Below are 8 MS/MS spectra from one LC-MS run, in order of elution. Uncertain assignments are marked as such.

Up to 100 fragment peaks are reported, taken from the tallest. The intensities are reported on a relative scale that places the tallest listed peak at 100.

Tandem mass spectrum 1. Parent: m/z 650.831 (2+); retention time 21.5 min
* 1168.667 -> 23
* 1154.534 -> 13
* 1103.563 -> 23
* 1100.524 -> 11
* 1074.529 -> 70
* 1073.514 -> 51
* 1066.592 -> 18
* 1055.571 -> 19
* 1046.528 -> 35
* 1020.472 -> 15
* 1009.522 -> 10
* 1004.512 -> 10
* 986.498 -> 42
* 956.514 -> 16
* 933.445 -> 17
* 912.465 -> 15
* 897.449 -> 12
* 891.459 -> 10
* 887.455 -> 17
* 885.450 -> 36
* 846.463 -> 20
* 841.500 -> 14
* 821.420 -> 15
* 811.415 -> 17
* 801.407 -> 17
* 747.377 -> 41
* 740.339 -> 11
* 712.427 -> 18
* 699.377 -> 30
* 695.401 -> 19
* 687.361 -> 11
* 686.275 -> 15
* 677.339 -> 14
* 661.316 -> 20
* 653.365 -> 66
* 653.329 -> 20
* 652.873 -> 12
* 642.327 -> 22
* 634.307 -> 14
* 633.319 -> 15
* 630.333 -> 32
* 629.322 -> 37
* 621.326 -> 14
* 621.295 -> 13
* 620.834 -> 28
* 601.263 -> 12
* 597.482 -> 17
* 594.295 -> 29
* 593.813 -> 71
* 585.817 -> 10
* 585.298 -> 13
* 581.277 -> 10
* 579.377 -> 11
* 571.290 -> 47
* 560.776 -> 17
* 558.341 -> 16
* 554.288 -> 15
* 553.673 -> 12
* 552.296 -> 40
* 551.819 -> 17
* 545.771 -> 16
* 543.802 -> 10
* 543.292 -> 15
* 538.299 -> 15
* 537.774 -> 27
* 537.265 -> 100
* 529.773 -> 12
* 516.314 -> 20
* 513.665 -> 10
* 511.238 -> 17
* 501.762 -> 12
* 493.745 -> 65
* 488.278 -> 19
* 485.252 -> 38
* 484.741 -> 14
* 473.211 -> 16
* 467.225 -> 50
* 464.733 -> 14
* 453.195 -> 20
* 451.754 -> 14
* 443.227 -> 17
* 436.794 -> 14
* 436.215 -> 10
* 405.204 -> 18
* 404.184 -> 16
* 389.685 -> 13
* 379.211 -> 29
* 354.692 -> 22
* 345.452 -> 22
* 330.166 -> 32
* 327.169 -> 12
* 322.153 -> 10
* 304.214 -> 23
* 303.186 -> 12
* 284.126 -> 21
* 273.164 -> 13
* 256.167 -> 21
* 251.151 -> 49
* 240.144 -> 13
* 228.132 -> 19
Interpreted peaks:
571.290 → y5
699.377 → y6 +K
885.450 → y8 +GE
443.227 → y8^2
986.498 → y9 +T
493.745 → y9^2
1073.514 → y10 +S
537.265 → y10^2
593.813 → y11^2 +L
228.132 → b2 +(carb)-AL
1154.534 → b11
484.741 → y9-H2O^2
585.298 → y11-NH3^2
642.327 → prec-NH3^2
Best hit: (carb)-ALSTGEKGFGYK
P(correct): 0.80
Observed mass: 1299.647 Da

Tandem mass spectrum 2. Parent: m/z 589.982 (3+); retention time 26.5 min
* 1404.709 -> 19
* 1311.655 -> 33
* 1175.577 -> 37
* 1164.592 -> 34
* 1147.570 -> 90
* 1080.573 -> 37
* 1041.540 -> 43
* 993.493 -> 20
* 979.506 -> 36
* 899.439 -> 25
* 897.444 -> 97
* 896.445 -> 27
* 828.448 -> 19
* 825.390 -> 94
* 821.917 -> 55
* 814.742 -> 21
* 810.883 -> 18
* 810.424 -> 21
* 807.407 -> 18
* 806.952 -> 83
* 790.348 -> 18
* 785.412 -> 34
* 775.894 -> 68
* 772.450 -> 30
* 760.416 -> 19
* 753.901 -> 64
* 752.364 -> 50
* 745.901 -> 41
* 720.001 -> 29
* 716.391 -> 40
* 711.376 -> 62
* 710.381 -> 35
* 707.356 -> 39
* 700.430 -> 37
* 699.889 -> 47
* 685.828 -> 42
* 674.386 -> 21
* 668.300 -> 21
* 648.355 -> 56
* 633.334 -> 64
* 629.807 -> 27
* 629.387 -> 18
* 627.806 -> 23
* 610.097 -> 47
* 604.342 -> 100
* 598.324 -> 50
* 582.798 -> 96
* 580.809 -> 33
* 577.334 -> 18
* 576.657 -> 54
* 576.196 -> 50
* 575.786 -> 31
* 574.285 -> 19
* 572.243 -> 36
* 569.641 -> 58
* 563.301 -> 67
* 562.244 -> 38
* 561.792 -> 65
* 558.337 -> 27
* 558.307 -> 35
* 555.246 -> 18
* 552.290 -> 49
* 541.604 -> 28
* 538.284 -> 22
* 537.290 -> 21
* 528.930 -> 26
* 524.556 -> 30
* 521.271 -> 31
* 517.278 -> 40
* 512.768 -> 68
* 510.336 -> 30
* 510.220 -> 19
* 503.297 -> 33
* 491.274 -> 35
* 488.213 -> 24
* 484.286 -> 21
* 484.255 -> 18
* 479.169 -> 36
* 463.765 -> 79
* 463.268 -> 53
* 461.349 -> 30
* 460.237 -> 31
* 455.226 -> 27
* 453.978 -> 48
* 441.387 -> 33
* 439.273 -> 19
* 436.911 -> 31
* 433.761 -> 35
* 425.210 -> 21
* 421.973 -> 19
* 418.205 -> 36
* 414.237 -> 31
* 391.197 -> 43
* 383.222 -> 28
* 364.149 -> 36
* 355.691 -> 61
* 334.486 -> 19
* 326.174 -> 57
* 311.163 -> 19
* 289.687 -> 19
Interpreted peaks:
563.301 → y5
710.381 → y6 +F
355.691 → y6^2
825.390 → y7 +D
896.445 → y8 +A
1164.592 → y10 +PK(carb)
582.798 → y10^2
1311.655 → y11 +F
552.290 → y14^3 +SQK
604.342 → b5
1147.570 → y10-NH3
574.285 → y10-NH3^2
711.376 → y12-H2O^2
775.894 → y13-NH3^2
439.273 → b4-H2O
463.268 → b8-H2O^2
463.765 → b8-NH3^2
1041.540 → b9-NH3
521.271 → b9-NH3^2
752.364 → b13-NH3^2
364.149 → int. DFT
455.226 → int. PK(carb)AD
Best hit: LSQKFPK(carb)ADFTDVTK
P(correct): 0.40
Observed mass: 1766.924 Da

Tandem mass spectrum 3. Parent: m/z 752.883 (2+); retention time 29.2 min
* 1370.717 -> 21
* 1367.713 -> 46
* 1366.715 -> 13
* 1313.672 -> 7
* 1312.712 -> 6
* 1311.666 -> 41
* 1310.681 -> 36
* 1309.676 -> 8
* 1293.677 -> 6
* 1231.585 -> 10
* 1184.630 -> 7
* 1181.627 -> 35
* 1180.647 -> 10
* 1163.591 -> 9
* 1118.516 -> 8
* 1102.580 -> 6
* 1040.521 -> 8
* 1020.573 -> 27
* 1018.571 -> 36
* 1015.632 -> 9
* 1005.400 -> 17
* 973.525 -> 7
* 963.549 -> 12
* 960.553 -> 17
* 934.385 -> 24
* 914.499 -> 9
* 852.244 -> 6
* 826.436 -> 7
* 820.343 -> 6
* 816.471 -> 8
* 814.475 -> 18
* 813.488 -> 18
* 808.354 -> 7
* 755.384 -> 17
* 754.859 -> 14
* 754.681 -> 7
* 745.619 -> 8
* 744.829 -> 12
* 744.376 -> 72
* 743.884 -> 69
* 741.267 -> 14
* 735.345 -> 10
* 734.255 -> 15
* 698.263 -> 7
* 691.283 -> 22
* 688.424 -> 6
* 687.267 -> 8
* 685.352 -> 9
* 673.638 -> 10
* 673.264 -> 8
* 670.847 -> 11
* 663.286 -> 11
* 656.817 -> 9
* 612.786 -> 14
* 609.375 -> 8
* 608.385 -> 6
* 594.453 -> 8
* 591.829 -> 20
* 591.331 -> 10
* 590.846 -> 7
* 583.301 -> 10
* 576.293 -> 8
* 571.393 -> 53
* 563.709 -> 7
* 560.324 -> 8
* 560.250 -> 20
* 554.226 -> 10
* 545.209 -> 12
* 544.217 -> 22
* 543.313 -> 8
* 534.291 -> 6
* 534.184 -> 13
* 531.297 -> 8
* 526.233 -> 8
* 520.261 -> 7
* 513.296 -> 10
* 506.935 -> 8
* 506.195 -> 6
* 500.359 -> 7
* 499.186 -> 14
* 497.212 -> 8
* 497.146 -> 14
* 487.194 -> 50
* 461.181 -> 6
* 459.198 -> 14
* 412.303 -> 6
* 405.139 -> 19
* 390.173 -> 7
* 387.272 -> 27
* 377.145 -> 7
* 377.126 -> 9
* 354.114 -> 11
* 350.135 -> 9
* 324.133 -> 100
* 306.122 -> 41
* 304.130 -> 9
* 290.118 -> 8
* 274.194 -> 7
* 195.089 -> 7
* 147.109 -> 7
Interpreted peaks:
387.272 → y3 +IVR
500.359 → y4 +L
571.393 → y5 +A
814.475 → y7 +QN(deam)
1018.571 → y9 +GF
1181.627 → y10 +Y
591.331 → y10^2
1310.681 → y11 +E
1367.713 → y12 +G
195.089 → b2 +HG
324.133 → b3 +E
487.194 → b4 +Y
544.217 → b5 +G
691.283 → b6 +F
934.385 → b8 +QN(deam)
1005.400 → b9 +A
1231.585 → b11 +LI
306.122 → b3-H2O
673.264 → b6-H2O
656.817 → b12-H2O^2
459.198 → a4
743.884 → prec-H2O^2
744.376 → prec-NH3^2
350.135 → int. GEY
Best hit: HGEYGFQN(deam)ALIVR
P(correct): 0.95
Elemental formula: C68H101N19O20 | Explained intensity: 49% | Bonds covered: 10 of 12 | Observed mass: 1503.751 Da | Residues whose order the peaks leave open: Q7-N8, V12-R13

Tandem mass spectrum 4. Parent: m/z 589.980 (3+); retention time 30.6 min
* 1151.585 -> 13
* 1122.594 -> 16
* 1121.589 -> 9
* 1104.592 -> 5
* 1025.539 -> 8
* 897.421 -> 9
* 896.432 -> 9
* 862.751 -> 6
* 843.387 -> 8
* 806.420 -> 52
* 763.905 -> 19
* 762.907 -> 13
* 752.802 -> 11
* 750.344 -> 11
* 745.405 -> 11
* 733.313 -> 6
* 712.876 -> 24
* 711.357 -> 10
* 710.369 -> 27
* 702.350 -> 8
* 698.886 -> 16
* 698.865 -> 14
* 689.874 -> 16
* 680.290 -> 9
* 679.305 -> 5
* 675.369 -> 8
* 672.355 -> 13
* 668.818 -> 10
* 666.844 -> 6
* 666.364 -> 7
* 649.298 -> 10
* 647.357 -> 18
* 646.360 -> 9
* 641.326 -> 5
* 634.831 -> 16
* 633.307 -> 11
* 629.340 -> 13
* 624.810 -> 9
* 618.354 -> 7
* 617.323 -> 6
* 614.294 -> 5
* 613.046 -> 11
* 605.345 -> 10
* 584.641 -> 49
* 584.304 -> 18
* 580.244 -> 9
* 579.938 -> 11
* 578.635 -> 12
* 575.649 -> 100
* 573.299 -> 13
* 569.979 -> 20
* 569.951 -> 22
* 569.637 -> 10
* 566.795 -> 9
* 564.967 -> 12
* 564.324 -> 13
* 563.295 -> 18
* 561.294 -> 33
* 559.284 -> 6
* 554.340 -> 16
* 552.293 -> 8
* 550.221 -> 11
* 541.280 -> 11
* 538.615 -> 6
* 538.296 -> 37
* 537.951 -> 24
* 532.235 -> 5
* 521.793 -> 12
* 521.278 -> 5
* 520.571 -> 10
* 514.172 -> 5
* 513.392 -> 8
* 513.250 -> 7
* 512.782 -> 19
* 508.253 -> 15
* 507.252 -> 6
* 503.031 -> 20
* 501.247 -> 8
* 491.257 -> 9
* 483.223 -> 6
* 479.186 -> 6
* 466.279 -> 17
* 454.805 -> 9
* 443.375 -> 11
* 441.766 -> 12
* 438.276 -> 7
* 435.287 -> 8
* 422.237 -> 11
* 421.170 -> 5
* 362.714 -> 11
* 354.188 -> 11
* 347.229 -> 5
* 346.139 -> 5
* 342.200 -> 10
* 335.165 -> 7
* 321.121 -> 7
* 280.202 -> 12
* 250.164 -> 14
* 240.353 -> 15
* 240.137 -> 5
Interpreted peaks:
347.229 → y3 +VTK
563.295 → y5 +TD
710.369 → y6 +F
896.432 → y8 +AD
1121.589 → y10 +PK
561.294 → y10^2
634.831 → y11^2 +F
698.886 → y12^2 +K
762.907 → y13^2 +Q
806.420 → y14^2 +S
537.951 → y14^3
647.357 → b5
711.357 → b12^2
552.293 → y10-H2O^2
689.874 → y12-H2O^2
629.340 → b5-H2O
521.278 → b9-NH3^2
702.350 → b12-H2O^2
584.304 → prec-NH3^3
559.284 → int. PKADF
Best hit: (carb)-LSQKFPKADFTDVTK
P(correct): 0.85
Elemental formula: C80H126N20O25 | Explained intensity: 25% | Bonds covered: 9 of 14 | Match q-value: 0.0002 | Observed mass: 1766.918 Da | Residues whose order the peaks leave open: P6-K7, A8-D9, T11-D12, V13-K15

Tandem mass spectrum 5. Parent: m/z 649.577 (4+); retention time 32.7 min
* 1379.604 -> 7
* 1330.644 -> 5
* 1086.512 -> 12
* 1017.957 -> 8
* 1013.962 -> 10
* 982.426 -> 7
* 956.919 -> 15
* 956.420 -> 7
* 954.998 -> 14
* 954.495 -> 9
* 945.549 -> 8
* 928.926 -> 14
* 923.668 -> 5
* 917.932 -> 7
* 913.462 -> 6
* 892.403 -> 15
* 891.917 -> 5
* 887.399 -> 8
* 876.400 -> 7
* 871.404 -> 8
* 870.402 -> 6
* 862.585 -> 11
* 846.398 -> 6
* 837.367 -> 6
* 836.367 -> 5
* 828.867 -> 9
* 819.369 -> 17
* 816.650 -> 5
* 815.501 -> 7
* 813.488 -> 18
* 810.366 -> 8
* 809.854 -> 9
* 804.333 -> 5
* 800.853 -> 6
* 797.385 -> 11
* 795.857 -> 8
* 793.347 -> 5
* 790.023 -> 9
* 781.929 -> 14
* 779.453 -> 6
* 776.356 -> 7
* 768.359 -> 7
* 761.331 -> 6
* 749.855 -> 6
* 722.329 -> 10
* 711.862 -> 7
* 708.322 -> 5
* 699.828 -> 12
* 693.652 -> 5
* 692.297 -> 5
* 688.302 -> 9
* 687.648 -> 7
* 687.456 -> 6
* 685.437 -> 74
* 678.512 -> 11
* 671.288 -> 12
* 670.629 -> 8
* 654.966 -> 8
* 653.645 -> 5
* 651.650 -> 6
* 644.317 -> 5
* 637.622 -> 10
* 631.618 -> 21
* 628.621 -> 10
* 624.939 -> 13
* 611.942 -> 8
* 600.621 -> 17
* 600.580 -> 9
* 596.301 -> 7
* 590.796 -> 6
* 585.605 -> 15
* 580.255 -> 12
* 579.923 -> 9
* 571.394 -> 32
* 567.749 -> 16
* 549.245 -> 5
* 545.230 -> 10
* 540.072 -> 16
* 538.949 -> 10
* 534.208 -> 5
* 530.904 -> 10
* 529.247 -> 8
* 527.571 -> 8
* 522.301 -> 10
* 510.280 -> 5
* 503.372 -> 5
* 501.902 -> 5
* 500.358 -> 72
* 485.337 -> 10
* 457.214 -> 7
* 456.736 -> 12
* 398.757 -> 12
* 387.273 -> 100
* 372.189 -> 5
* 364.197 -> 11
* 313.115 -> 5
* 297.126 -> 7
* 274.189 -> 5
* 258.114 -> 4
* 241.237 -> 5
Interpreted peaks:
274.189 → y2 +VR
387.273 → y3 +I
500.358 → y4 +L
571.394 → y5 +A
685.437 → y6 +N
813.488 → y7 +Q
954.495 → y16^2
688.302 → b5
708.322 → b11^2
637.622 → b15^3
671.288 → b5-NH3
809.854 → b13-NH3^2
954.998 → y16^2 M+1
Best hit: K(carb)NC(cam)ELFEKHGEYGFQNALIVR
P(correct): 0.25
Alternative assignments: (carb)-KNC(cam)ELFEKHGEYGFQNALIVR (confidence 0.10)
Same sequence; the site is what is uncertain.
Observed mass: 2594.279 Da

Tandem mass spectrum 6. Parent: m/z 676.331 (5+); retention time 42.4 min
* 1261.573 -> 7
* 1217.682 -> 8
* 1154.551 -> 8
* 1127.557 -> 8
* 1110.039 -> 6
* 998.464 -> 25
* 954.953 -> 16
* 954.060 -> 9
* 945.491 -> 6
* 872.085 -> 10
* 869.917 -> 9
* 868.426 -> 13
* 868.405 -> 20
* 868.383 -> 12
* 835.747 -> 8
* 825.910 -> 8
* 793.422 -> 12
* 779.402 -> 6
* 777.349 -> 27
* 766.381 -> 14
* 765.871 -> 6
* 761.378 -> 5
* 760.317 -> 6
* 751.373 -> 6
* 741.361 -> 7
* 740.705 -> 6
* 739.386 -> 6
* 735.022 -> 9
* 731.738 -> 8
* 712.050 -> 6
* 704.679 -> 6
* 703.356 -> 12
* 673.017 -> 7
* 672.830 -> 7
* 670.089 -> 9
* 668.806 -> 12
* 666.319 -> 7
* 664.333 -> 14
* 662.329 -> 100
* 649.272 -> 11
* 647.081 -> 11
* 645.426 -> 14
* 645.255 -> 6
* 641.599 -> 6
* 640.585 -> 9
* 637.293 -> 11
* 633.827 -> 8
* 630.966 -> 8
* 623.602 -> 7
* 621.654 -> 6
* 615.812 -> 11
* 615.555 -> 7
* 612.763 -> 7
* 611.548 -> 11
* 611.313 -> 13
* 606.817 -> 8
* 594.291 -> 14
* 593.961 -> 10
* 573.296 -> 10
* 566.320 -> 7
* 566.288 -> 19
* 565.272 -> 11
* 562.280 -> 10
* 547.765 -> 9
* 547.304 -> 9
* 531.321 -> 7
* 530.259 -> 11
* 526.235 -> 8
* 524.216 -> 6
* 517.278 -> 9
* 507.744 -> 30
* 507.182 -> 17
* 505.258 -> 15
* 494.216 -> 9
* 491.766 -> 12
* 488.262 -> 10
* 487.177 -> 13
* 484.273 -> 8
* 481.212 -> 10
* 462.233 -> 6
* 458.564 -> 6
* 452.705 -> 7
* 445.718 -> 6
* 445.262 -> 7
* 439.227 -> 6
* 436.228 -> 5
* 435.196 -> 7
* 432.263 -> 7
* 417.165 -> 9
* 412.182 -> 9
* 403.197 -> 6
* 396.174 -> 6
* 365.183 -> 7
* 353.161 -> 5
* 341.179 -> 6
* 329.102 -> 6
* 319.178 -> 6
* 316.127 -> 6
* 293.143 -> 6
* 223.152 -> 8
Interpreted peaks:
436.228 → y3 +NFR
565.272 → y4 +E
662.329 → y5 +P
777.349 → y6 +D
593.961 → y14^3
954.953 → y15^2 +E
998.464 → y16^2 +S
1154.551 → y19^2 +AQL
524.216 → b4
637.293 → b5 +L
462.233 → b8^2 +KGT
751.373 → b19^3
760.317 → y6-NH3
1110.039 → y18-H2O^2
403.197 → b7-NH3^2
562.280 → b10-H2O^2
594.291 → y14^3 M+1
Best hit: (carb)-HLDDLKGTFAQLSELHC(cam)DKLHVDPENFR
P(correct): 0.35
Observed mass: 3376.619 Da

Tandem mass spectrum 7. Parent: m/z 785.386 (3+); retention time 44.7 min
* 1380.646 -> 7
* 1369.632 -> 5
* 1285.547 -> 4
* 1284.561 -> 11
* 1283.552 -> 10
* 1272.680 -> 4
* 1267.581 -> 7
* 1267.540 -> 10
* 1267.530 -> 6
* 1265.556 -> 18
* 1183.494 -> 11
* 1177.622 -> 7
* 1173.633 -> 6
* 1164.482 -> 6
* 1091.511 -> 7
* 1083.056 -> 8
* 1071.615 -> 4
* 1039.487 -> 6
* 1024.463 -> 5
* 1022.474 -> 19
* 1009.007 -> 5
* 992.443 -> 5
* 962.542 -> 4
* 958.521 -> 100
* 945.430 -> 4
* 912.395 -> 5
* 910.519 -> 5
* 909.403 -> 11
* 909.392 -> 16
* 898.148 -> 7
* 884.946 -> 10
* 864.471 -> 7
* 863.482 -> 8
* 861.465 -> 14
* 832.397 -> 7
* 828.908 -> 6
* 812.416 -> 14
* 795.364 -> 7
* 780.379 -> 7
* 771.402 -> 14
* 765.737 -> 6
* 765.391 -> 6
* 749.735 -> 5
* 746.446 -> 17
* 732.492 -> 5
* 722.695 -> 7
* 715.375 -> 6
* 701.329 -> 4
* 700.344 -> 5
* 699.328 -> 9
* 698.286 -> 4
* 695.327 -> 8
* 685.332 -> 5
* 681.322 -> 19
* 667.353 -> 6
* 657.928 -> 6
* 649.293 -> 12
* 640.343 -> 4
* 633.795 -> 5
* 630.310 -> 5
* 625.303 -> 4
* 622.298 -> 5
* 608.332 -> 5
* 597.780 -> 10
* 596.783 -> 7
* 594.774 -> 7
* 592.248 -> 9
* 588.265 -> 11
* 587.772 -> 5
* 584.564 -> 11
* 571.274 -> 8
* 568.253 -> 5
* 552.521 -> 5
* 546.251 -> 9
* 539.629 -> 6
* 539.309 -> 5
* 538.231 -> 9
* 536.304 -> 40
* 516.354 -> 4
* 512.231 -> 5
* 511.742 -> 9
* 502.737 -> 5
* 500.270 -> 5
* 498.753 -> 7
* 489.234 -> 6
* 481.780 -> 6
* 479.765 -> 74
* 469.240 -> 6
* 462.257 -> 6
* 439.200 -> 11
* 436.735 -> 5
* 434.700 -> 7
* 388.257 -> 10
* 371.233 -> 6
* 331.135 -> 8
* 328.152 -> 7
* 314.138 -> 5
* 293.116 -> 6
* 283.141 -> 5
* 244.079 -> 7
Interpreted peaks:
388.257 → y3 +QIK
516.354 → y4 +K
746.446 → y6 +TE
861.465 → y7 +D
958.521 → y8 +P
479.765 → y8^2
1071.615 → y9 +L
536.304 → y9^2
884.946 → y15^2
1009.007 → y17^2 +TF
439.200 → b3 +(carb)-FFT
909.392 → b7
1022.474 → b8 +I
511.742 → b8^2
1283.552 → b10 +C(cam)T
371.233 → y3-NH3
568.253 → b4-H2O
502.737 → b8-H2O^2
1164.482 → b9-H2O
1265.556 → b10-H2O
314.138 → int. PDT
571.274 → int. PDTEK
699.328 → int. PDTEKQ
1284.561 → b10 M+1
Best hit: (carb)-FFTFHADIC(cam)TLPDTEKQIK
P(correct): 0.75
Observed mass: 2353.136 Da

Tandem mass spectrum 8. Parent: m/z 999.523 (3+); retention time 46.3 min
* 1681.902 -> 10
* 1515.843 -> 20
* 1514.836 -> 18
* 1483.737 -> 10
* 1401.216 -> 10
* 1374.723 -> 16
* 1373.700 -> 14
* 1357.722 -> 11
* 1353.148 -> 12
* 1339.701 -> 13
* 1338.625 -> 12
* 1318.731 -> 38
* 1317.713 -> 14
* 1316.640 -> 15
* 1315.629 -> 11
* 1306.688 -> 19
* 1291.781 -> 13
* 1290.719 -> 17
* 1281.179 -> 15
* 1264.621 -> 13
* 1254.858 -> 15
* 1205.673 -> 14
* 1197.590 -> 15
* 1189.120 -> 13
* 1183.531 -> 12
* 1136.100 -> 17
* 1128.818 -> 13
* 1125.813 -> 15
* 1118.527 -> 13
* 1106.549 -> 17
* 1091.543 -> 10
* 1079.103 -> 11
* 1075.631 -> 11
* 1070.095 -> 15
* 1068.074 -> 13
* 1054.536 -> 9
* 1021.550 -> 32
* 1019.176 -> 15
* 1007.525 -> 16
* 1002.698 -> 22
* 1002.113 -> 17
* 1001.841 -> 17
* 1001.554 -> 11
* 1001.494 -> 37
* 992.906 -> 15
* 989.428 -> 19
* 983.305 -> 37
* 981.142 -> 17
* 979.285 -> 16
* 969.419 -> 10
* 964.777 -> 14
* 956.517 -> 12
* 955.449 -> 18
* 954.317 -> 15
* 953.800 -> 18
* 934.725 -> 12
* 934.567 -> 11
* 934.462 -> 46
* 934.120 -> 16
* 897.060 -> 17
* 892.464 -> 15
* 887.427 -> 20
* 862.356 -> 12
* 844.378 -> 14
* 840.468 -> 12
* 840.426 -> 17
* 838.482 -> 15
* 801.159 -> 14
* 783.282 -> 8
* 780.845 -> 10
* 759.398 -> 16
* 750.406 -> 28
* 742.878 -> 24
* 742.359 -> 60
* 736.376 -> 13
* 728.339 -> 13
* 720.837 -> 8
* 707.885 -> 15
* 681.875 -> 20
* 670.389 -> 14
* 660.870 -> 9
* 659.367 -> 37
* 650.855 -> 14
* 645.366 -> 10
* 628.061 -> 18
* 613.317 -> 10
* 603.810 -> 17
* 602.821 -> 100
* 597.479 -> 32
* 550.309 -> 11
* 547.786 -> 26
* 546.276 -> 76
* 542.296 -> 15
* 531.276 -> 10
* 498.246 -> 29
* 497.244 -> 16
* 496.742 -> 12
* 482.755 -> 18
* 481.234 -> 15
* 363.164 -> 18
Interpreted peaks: no assignments
Best hit: not identified
Observed mass: 2995.547 Da

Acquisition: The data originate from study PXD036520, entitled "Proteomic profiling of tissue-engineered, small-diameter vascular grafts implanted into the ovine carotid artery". Organism: Ovis aries. enzyme=trypsin. Spectrometer: timsTOF Pro.